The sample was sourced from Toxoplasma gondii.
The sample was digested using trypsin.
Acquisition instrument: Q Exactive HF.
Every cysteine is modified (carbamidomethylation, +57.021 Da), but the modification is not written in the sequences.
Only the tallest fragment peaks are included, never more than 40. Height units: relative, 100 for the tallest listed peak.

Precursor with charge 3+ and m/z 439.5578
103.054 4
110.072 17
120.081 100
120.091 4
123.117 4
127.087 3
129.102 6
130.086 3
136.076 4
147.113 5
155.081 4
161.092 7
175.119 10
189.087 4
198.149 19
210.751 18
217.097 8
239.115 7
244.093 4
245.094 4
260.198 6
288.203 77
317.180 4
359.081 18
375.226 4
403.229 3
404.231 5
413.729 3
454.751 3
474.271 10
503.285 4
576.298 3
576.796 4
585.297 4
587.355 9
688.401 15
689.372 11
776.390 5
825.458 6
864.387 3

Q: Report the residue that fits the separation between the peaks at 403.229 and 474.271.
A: They sit 71.042 apart, and that matches alanine (A) (residue mass 71.037).

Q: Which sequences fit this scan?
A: FNETHTIADLR
Match probability: 0.99

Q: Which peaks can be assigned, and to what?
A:
110.072: H immonium
120.081: F immonium
175.119: y1
239.115: internal-TH
244.093: internal-NE
245.094: b2-17
288.203: y2
403.229: y3
404.231: y7-18(2+)
454.751: y8-18(2+)
474.271: y4
576.298: y10-18(2+)
576.796: y10-17(2+)
585.297: y10(2+)
587.355: y5
688.401: y6
825.458: y7

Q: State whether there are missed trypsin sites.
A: There are none.